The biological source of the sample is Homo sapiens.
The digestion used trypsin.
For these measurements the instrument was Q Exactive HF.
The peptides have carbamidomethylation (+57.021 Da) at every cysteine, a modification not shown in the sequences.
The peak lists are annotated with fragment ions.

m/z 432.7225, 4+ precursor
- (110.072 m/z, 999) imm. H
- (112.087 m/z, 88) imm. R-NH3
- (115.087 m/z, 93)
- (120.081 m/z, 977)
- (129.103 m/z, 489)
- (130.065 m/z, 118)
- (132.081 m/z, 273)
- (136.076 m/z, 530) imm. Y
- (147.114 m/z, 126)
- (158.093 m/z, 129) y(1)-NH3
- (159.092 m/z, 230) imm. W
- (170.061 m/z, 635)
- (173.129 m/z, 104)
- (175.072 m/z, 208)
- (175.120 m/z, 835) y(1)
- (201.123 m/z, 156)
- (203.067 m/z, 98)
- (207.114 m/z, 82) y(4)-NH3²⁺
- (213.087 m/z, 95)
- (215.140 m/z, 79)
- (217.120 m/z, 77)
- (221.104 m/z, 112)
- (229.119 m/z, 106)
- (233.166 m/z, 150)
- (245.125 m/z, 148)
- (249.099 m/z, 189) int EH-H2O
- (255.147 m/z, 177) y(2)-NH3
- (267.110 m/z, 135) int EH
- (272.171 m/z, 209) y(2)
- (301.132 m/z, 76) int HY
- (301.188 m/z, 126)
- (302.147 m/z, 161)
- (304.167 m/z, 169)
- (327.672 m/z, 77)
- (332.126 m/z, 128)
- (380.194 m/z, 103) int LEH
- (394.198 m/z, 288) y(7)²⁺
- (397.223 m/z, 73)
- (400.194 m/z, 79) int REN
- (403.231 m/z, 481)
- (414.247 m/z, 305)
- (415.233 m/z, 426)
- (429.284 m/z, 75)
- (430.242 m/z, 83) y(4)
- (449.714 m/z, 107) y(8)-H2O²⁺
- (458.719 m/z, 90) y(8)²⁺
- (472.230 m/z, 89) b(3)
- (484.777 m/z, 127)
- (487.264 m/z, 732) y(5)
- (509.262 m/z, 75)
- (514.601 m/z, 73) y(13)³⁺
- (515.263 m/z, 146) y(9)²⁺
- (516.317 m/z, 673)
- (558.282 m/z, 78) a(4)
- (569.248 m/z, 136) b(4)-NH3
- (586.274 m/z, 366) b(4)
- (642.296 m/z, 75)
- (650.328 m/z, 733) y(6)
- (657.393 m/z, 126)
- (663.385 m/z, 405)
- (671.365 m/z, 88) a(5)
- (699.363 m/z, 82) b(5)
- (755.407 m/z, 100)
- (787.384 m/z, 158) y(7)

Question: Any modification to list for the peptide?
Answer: The answer is no.

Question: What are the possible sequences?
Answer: WRENLLEHYGGTPR (99%)

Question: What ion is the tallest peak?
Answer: Ion: imm. H. m/z: 110.072. Corresponds to the immonium ion of histidine.

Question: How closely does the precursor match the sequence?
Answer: A theoretical m/z of 432.7208 puts the error at +4.0 ppm.

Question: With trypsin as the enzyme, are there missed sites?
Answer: n = 1; after R2.